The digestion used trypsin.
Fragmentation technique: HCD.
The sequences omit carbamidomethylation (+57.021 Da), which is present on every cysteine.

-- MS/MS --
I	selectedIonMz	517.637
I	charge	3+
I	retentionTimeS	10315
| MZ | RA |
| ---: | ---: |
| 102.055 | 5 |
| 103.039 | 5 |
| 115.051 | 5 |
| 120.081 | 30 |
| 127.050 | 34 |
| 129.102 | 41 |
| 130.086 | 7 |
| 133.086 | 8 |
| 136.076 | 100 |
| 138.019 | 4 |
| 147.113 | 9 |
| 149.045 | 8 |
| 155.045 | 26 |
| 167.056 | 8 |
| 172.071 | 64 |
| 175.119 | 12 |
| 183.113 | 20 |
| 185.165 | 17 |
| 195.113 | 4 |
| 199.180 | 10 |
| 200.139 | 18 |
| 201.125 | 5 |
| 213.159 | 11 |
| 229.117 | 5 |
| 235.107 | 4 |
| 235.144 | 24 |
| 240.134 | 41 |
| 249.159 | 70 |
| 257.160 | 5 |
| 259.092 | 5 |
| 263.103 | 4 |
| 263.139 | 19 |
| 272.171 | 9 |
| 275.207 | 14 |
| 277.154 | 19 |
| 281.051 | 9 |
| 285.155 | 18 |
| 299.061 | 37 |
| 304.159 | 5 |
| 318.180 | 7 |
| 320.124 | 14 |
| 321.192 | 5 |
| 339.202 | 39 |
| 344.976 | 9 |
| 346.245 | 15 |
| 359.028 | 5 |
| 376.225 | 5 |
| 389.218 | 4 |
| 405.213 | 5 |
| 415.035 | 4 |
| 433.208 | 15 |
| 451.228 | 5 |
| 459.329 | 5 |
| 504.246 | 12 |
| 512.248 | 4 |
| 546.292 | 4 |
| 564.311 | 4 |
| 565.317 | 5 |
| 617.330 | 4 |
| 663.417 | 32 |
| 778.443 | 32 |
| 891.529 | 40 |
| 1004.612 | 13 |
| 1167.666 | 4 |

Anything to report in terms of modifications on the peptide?
No modifications to list.

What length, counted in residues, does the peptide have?
It contains 14 residues.

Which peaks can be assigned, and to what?
147.11 y1 +K; 275.21 y2 +K; 346.25 y3 +A; 459.33 y4 +L; 663.42 y6 +FG; 778.44 y7 +D; 891.53 y8 +I; 1004.61 y9 +I; 1167.67 y10 +Y; 172.07 b2 +GN; 285.16 b3 +L; 129.10 y1-H2O; 130.09 y1-NH3; 155.05 b2-NH3; 257.16 a3; 185.17 int. LV-CO; 200.14 int. AK; 201.13 int. ID-CO; 213.16 int. LV; 229.12 int. ID; 235.11 int. DF-CO; 235.14 int. VY-CO; 249.16 int. YI-CO; 263.10 int. DF; 263.14 int. VY; 277.15 int. YI; 318.18 int. FGL; 320.12 int. DFG; 376.23 int. LVY; 389.22 int. FGLA; 433.21 int. IDFG; 120.08 imm(F); 136.08 imm(Y)

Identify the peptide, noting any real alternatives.
GNLVYIIDFGLAKK [0.99]

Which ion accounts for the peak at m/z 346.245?
mz=346.245; ion=y3; description=the last 3 residues (AKK), charge 1+

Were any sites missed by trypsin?
It contains 1, located after K13.

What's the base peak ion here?
m/z 136.076 represents imm(Y), namely the immonium ion of tyrosine.